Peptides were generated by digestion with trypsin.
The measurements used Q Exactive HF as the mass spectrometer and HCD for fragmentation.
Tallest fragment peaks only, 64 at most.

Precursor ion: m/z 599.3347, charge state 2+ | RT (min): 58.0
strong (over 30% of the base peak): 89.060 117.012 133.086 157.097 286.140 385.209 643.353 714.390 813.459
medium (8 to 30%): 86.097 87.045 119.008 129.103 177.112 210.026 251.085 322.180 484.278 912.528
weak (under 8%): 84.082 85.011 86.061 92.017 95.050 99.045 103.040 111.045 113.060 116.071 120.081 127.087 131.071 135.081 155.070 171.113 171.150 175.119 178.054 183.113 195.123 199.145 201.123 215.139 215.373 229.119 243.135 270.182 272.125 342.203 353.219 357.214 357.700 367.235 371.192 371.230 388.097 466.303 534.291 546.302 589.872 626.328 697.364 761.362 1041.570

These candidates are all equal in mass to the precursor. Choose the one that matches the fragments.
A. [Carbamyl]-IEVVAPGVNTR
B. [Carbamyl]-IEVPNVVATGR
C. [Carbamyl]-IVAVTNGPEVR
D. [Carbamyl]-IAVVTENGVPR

Chosen: A ([Carbamyl]-IEVVAPGVNTR). Matched ions (b and y): 13 for A, 7 for B, 3 for C and 3 for D.

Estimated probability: 90%
Matched peaks: 86.097 = Imm-L/I, 129.103 = a1, 157.097 = b1, 171.113 = internal-VA, 171.150 = internal-VV-CO, 175.119 = y1, 199.145 = internal-VV, 201.123 = internal-EV-CO, 229.119 = internal-EV, 270.182 = internal-VVA, 286.140 = b2, 322.180 = y6 2+, 357.214 = a3, 357.700 = y7 2+, 367.235 = internal-VVAP, 385.209 = b3, 484.278 = b4, 546.302 = y5, 626.328 = y6-NH3, 643.353 = y6, 697.364 = y7-NH3, 714.390 = y7, 813.459 = y8, 912.528 = y9, 1041.570 = y10